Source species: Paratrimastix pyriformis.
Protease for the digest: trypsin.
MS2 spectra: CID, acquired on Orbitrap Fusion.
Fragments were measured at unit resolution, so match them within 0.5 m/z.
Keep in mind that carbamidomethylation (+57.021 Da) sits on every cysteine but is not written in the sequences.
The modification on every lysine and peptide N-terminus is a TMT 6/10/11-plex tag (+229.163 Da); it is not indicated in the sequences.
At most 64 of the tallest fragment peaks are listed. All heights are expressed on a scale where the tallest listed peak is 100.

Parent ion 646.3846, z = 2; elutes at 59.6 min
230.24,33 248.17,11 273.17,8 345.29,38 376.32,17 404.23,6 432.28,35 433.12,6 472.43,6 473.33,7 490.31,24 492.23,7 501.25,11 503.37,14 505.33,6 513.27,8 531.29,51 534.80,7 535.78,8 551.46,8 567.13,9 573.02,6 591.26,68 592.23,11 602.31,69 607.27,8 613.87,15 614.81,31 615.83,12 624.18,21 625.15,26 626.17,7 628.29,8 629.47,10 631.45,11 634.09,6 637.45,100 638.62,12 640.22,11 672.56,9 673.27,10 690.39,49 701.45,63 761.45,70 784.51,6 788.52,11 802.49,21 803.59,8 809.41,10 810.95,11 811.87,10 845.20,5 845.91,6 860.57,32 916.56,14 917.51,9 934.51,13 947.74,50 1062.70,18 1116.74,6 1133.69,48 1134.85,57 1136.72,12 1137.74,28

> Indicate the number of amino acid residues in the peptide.
It contains 8 residues.

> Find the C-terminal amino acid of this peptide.
Residue: lysine (K).

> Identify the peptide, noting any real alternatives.
DSVAVTNK, probability 0.99

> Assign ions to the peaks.
| m/z | ion |
|---|---|
| 345.29 | b1 |
| 376.32 | y1 |
| 404.23 | a2 |
| 432.28 | b2 |
| 433.12 | b2 iso1 |
| 472.43 | y2-H2O |
| 473.33 | y2-NH3 |
| 490.31 | y2 |
| 503.37 | a3 |
| 513.27 | b3-H2O |
| 531.29 | b3 |
| 591.26 | y3 |
| 592.23 | y3 iso1 |
| 602.31 | b4 |
| 637.45 | precursor-H2O 2+ |
| 690.39 | y4 |
| 701.45 | b5 |
| 761.45 | y5 |
| 784.51 | b6-H2O |
| 802.49 | b6 |
| 803.59 | b6 iso1 |
| 860.57 | y6 |
| 916.56 | b7 |
| 917.51 | b7 iso1 |
| 947.74 | y7 |

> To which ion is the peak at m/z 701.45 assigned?
The m/z 701.45 peak is b5, meaning the first 5 residues (DSVAV), charge 1+.

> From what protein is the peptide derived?
Growth hormone-regulated TBC protein 1 (PAPYR_4765, A0ABQ8UJ36), residues 305 to 312.